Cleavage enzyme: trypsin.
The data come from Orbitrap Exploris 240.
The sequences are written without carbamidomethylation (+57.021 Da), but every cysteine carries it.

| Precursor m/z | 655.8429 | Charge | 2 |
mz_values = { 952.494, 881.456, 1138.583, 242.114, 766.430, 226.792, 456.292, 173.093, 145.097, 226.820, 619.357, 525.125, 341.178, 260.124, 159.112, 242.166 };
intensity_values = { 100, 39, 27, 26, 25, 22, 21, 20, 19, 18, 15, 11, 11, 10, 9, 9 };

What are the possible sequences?
TASVADFYAPIR
Confidence in the match: 0.99
Could also be: nothing close

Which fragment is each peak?
ion	m/z
y4	456.292
y5	619.357
y6	766.430
y7	881.456
y8	952.494
y10	1138.583
b2	173.093
b3	260.124
b3-H2O	242.114
b4-H2O	341.178
a2	145.097

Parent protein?
Formate dehydrogenase-N subunit alpha (fdnG, A0A719IEU9, Salmonella typhimurium), residues 265 to 276 (other genes whose proteins hold it: 3).

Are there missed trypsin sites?
The peptide contains none.